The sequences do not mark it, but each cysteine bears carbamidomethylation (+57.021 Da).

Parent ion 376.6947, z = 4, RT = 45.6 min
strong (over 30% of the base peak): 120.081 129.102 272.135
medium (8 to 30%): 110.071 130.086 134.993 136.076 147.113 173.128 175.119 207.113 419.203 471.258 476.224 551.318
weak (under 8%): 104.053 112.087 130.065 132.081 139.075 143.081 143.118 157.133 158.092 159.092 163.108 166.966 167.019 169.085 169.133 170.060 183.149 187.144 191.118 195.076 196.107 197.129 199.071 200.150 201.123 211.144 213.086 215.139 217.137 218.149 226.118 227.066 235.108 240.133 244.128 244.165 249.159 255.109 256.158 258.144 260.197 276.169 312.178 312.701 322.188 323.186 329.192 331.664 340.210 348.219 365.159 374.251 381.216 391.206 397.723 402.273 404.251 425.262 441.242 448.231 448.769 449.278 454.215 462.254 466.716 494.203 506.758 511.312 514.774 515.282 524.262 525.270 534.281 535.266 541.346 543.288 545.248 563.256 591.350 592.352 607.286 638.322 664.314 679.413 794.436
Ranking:
  RDFGSFDKFKEK (very high, 99%)
Modifications: none | Monoisotopic mass: 1502.7518 Da | Mass error: -1.4 ppm | Matched intensity: 56% | Backbone bonds with an ion: 9 of 11 | Neutral mass: 1502.750 Da
Peak annotations:
- immonium F, 120.081
- y1-18, 129.102
- b2, 272.135
- y1, 147.113
- b3, 419.203
- y1-17, 130.086
- b4, 476.224
- SF-28 internal, 207.113
- y4, 551.318
- y7^2, 471.258
- y6, 794.436
- a3, 391.206
- y6^2, 397.723
- y2-18, 258.144
- y5, 679.413
- y9-18^2, 534.281
- b5, 563.256
- SF internal, 235.108
- y9^2, 543.288
- y8^2, 514.774
- KF internal, 276.169
- DK internal, 244.128
- y5^2, 340.210
- y7-18^2, 462.254
- immonium R-17, 112.087
- a4, 448.231
- a5, 535.266
- b5-18, 545.248
- y3, 404.251
- b2-17, 255.109

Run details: The sample is from Homo sapiens. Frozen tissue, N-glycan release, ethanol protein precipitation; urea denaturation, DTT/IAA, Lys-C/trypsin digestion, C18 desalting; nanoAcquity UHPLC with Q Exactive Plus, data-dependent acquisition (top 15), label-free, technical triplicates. Experimental condition: material: lung tissue; clinical group: adjacent non-malignant lung tissue; method: nanoLC-MS/MS, Q Exactive Plus, data-dependent, label-free. The enzyme used for digestion was trypsin. These are HCD spectra.